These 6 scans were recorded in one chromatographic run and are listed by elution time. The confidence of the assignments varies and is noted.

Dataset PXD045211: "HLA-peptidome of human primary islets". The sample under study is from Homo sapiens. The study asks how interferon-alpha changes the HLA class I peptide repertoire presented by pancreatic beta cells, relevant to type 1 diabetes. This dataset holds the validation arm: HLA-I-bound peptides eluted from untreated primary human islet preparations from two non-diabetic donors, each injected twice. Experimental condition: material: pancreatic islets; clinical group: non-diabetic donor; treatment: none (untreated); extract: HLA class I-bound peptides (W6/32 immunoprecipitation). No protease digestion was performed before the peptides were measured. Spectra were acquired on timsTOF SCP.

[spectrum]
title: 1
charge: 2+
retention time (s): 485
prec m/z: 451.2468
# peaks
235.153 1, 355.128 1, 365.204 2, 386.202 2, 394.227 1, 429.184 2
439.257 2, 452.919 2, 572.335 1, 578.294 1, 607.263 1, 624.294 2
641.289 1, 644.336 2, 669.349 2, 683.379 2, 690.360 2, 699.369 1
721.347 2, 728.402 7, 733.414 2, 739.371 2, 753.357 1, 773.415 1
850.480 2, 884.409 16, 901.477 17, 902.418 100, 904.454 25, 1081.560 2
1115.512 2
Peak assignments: none made
Peptide call: no peptide assigned

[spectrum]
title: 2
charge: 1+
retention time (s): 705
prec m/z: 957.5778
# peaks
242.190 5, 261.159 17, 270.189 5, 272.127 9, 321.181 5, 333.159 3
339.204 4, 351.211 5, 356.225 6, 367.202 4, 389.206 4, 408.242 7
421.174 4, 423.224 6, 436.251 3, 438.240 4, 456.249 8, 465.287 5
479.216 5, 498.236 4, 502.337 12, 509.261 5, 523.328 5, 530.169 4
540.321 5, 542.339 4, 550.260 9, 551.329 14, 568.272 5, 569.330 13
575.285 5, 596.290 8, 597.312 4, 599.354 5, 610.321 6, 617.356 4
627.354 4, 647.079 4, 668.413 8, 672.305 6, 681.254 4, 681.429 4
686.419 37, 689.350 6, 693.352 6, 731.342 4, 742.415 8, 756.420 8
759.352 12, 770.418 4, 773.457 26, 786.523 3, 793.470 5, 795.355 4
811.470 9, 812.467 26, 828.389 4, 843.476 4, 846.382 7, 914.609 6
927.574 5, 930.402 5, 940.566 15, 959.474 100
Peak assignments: 261.16 (y2); 272.13 (internal-SPS); 351.21 (b4-18); 356.23 (internal-LKN); 438.24 (b5-18); 456.25 (b5); 502.34 (y4); 540.32 (internal-PSLKN); 551.33 (b6-18); 569.33 (b6); 668.41 (y6-18); 686.42 (y6); 756.42 (y7-17); 773.46 (y7); 793.47 (b8-18); 811.47 (b8); 940.57 (parent-17)
Peptide call: ALSPSLKNK
Match confidence: 0.95
Precursor error: +5.3 ppm | From protein: Probable helicase senataxin (SETX, Q7Z333)

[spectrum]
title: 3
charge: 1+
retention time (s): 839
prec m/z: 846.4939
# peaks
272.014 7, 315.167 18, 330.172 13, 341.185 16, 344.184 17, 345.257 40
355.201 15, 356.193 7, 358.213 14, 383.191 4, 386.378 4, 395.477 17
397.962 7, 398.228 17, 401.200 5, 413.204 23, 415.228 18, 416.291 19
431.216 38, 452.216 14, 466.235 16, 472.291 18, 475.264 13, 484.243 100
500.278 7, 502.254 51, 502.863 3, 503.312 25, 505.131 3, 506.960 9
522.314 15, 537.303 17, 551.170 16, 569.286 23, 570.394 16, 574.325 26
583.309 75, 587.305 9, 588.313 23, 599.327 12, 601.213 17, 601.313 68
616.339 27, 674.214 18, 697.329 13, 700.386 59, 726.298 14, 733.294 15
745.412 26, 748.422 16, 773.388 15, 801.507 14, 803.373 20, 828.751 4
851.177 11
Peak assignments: 330.17 (internal-LES); 344.18 (b3); 345.26 (y3); 401.20 (internal-LESA); 413.20 (b4-18); 416.29 (y4); 431.22 (b4); 484.24 (b5-18); 502.25 (b5); 503.31 (y5); 583.31 (b6-18); 601.31 (b6); 700.39 (b7)
Peptide call: TLESAVVK
Match confidence: 0.95
Precursor error: +0.9 ppm | From protein: Protein prune homolog 2 (PRUNE2, Q8WUY3)

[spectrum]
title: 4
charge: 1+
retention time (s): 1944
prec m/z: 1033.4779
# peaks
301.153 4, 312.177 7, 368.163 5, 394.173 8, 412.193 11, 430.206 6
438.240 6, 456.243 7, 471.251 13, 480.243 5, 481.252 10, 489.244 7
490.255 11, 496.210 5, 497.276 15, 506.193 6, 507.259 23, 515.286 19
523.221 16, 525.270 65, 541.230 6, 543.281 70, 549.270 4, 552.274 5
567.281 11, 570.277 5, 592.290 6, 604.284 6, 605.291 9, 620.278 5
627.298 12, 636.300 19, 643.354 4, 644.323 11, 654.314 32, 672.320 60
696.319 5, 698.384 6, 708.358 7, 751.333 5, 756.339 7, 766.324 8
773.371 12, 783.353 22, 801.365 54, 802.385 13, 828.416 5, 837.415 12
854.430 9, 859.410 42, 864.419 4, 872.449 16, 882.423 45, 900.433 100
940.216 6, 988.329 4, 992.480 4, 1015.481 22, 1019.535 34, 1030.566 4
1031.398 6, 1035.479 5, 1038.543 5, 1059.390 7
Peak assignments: 471.25 (internal-IEEV); 515.29 (a6); 525.27 (b6-18); 543.28 (b6); 570.28 (internal-PTIEE); 604.28 (y5); 644.32 (a7); 654.31 (b7-18); 672.32 (b7); 773.37 (a8); 783.35 (b8-18); 801.37 (b8); 802.39 (y7); 859.41 (y8); 872.45 (a9); 882.42 (b9-18); 900.43 (b9)
Peptide call: SSGPTIEEVD
Match confidence: 0.98
Precursor error: +9.2 ppm | From protein: Heat shock cognate 71 kDa protein (HSPA8, P11142)

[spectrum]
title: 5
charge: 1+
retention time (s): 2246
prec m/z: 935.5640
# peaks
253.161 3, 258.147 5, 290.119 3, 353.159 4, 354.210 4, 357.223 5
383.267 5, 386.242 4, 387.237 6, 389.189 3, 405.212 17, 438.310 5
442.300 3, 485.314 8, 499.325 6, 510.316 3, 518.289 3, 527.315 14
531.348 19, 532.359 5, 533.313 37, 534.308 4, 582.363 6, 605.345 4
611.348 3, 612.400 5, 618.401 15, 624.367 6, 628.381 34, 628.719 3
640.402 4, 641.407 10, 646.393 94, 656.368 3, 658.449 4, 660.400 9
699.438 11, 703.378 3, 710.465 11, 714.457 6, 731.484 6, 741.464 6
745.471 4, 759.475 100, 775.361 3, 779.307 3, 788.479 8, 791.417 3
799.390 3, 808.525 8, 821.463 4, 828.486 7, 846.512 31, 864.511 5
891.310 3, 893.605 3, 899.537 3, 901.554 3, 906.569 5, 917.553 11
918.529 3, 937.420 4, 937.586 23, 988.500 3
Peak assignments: 258.15 (internal-KE); 386.24 (internal-KEK); 405.21 (b3); 442.30 (internal-KLLS); 499.33 (internal-KEKL); 531.35 (y5); 532.36 (y5 13C); 533.31 (b4); 534.31 (b4 13C); 618.40 (a5); 628.38 (b5-18); 646.39 (b5); 660.40 (y6); 731.48 (a6); 741.46 (b6-18); 759.48 (b6); 788.48 (y7); 828.49 (b7-18); 846.51 (b7); 917.55 (parent-18); 918.53 (parent-17)
Peptide call: FKEKLLSA
Match confidence: 0.98
Precursor error: +8.5 ppm | From protein: Desmoplakin (DSP, P15924)

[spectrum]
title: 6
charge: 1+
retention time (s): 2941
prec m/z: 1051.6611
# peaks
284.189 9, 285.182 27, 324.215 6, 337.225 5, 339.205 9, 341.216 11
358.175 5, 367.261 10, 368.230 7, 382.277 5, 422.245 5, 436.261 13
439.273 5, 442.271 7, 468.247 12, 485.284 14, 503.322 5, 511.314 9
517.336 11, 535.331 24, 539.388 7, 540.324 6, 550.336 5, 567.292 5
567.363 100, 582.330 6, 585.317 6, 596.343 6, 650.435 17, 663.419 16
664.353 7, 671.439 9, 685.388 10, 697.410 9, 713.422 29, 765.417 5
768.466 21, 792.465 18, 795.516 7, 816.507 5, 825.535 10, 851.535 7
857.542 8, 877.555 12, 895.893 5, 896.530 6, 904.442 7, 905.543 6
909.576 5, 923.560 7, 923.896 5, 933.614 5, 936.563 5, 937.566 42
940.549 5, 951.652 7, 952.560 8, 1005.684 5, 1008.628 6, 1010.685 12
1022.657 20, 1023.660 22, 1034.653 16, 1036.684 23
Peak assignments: 339.21 (internal-PGLA); 341.22 (internal-GLAV); 436.26 (b5); 517.34 (y4); 535.33 (b6); 663.42 (b7); 792.47 (b8); 857.54 (y8); 877.56 (a9); 905.54 (b9); 936.56 (y9-18); 937.57 (y9-17); 1034.65 (parent-17)
Peptide call: PPGLAVKELK
Match confidence: 0.95
Precursor error: +9.6 ppm | From protein: Large ribosomal subunit protein eL38 (RPL38, P63173)